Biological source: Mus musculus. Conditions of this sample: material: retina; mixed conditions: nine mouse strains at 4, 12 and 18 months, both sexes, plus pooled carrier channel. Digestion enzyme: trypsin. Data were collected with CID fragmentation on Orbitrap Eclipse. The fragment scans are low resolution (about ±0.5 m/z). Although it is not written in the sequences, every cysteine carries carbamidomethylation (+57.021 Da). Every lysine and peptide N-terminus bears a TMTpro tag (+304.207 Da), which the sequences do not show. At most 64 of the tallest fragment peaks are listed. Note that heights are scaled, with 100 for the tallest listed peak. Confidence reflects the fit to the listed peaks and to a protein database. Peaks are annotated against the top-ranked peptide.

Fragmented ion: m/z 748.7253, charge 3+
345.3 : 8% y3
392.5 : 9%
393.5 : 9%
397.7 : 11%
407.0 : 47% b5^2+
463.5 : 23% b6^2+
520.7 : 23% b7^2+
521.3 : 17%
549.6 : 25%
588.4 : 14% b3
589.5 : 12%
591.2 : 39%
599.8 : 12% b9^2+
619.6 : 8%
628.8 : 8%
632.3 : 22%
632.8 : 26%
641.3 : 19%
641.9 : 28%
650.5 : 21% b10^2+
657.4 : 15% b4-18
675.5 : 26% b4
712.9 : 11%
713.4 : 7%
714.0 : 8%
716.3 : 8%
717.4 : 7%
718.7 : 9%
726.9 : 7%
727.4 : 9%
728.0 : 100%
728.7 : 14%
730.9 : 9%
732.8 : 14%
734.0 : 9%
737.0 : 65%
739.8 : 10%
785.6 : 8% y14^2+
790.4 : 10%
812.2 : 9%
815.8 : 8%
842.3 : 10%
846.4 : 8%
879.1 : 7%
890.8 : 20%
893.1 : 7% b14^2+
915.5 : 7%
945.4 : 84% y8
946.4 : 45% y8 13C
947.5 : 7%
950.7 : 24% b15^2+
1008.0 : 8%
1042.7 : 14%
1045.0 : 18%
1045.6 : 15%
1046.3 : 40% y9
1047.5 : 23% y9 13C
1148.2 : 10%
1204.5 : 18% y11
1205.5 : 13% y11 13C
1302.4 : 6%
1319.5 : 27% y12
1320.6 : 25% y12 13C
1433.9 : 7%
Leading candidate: ALVSHLDGTTPVCEDIGR
Confidence: firm, 99%
PTMs: only the fixed ones | Chemical formula: C89[13C]7H159N25[15N]2O32S | Theoretical neutral mass: 2243.1541 Da | Error: -0.0 ppm | Matched intensity: 42% | Bonds covered: 9 of 17 | Protein: Cytochrome b-c1 complex subunit 1, mitochondrial (Uqcrc1, Q9CZ13) | Location: 398-415 | Taxon: Mus musculus | Precursor neutral mass: 2243.154 Da | Specificity: one end was not made by the enzyme | Order not fixed by the main ion series: A1-V3, G8-T9, P11-E14, I16-R18